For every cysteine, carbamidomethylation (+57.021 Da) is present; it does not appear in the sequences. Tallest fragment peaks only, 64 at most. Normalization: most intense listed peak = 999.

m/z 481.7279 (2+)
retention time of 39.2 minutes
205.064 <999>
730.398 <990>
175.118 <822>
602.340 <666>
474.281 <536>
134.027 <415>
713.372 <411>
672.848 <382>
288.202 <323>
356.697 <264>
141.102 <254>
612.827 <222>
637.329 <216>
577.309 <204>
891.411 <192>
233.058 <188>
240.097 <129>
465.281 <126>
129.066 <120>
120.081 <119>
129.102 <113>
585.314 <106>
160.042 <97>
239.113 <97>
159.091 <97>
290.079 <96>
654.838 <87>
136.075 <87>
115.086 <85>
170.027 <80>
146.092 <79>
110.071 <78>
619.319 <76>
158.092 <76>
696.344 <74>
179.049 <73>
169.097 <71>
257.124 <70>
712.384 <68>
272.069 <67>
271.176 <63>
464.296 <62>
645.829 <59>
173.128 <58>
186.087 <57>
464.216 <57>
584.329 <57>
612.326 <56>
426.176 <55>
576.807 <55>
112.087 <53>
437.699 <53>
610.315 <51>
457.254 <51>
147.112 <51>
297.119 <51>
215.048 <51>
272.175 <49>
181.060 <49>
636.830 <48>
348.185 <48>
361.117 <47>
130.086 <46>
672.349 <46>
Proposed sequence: no reliable match
Precursor neutral mass: 961.441 Da

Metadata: The study tests bulk oilseed protein isolates from rapeseed, cottonseed and soybean as cheap replacements for recombinant albumin in serum-free media for bovine muscle stem cells. The isolates were characterized by shotgun proteomics to relate their protein composition to their function in culture. Conditions of this sample: organism: Brassica napus; material: rapeseed protein isolate; extract: alkaline extraction, acid precipitation, soluble at pH 7.2, ultrafiltration 3 kDa. Enzymatic digestion was performed using trypsin. Instrument: Orbitrap Exploris 480; fragmentation: HCD.